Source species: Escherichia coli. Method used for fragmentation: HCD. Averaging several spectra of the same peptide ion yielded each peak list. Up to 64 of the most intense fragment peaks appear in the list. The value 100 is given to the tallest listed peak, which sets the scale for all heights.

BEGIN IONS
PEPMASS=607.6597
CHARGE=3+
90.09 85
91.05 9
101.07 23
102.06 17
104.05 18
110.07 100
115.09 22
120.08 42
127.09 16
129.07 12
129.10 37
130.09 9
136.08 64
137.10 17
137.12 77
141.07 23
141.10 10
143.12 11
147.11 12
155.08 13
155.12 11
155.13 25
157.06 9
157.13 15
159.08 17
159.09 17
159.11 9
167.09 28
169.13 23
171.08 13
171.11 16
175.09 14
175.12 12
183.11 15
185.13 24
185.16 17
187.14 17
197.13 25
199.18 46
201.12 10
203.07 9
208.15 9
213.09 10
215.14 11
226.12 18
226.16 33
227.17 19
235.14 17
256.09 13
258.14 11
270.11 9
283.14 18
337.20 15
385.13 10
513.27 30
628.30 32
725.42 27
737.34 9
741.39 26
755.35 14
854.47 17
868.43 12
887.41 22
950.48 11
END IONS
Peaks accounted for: y1 +K(+8) (155.13), y2 +A (226.16), y5 +GTE (513.27), y6 +D (628.30), y7 +L (741.39), y8 +L (854.47), b7 (755.35), b8 +L (868.43), y1-H2O (137.12), y2-H2O (208.15), y3-H2O (337.20), b7-H2O (737.34), b9-NH3 (950.48), a2 (175.09), imm(E) (102.06), imm(M) (104.05)
Proposed peptide: MAK(+8)EGETLVLLDGTEAK(+8)
Reliability: secure
Could also be: none
Mods: a heavy SILAC label on K3 and a heavy SILAC label on K17
Theoretical neutral mass: 1819.9572 Da
Intensity explained: 26%
Source protein: Phenylalanine--tRNA ligase beta subunit (pheT, P07395)
Residues: 280-296
Protein's organism: Escherichia coli
Order taken from the database: M1-T7, G13-E15